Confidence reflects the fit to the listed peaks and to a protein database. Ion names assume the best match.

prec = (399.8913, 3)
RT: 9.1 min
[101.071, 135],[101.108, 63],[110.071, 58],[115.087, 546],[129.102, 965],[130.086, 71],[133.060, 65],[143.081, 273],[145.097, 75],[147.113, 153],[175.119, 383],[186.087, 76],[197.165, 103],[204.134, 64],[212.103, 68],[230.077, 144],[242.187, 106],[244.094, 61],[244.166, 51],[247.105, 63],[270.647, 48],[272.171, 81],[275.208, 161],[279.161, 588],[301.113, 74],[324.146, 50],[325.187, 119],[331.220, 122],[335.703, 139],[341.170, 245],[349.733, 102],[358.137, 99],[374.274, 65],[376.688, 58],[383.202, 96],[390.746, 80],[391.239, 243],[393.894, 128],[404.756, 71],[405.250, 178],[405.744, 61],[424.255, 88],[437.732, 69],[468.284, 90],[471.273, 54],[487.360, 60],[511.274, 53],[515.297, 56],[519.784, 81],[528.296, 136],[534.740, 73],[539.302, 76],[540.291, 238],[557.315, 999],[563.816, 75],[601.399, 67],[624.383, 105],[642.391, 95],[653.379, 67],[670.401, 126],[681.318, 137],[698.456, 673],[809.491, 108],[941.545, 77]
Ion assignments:
ion	m/z
y1	147.113
y2	275.208
y3	374.274
y4	487.360
y5	601.399
y6	698.456
y6++	349.733
y8	941.545
y8++	471.273
y9++	528.296
y10++	563.816
b2	143.081
y1-H2O	129.102
y1-NH3	130.086
y7-NH3	809.491
y7-NH3++	405.250
y9-NH3++	519.784
a2	115.087
internal AND	301.113
internal PNL	325.187
internal NDQ	358.137
internal PNLV	424.255
imm. Q	101.071
imm. K	101.108
Match: AANDQPNLVKK
Match probability: 0.99
Measured neutral mass: 1196.652 Da

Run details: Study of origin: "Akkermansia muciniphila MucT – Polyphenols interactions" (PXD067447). Sample species: Akkermansia muciniphila ATCC BAA-835. Sample details: strain: MucT (ATCC BAA-835); material: cells; medium: basal medium; treatment: vehicle control; time: 21 h. Proteolysis was carried out with trypsin. Data were collected with HCD fragmentation on Orbitrap Exploris 480.